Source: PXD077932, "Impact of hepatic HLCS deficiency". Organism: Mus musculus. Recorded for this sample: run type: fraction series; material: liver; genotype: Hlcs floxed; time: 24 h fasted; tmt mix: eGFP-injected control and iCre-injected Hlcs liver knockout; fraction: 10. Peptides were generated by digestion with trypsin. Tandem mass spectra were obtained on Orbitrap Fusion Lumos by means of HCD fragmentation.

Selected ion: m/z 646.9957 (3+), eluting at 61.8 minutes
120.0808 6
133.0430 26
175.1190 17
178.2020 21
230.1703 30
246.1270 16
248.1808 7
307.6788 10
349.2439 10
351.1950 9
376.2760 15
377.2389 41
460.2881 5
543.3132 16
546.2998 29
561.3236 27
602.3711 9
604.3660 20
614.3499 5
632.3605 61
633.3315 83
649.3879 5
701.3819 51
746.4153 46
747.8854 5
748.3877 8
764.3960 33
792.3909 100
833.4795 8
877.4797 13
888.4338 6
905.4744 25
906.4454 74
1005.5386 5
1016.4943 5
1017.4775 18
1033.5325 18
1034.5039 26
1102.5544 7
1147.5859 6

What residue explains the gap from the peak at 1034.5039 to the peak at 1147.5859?
The gap equals 113.0820 and corresponds to leucine or isoleucine (L/I), which has a residue mass of 113.0841.

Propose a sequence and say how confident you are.
[TMT6plex]-FPSAC[Carbamidomethyl]LQC[Carbamidomethyl]LSGSNIR - 0.99

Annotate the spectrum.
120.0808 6 imm F
133.0430 26 imm C(cam)
175.1190 17 y1
178.2020 21 n/a
230.1703 30 intact tag
246.1270 16 n/a
248.1808 7 n/a
307.6788 10 n/a
349.2439 10 a1
351.1950 9 n/a
376.2760 15 n/a
377.2389 41 b1
460.2881 5 n/a
543.3132 16 b3-18
546.2998 29 y5
561.3236 27 b3
602.3711 9 n/a
604.3660 20 a4
614.3499 5 b4-18
632.3605 61 b4
633.3315 83 y6
649.3879 5 n/a
701.3819 51 n/a
746.4153 46 y7
747.8854 5 n/a
748.3877 8 n/a
764.3960 33 a5
792.3909 100 b5
833.4795 8 n/a
877.4797 13 a6
888.4338 6 y8-18
905.4744 25 b6
906.4454 74 y8
1005.5386 5 a7
1016.4943 5 n/a
1017.4775 18 y9-17
1033.5325 18 b7
1034.5039 26 y9
1102.5544 7 n/a
1147.5859 6 y10

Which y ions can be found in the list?
y1, y5, y6, y7, y8, y9 and y10.

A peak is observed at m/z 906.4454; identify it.
m/z 906.4454: y8, the last 8 residues (CLSGSNIR), charge 1+.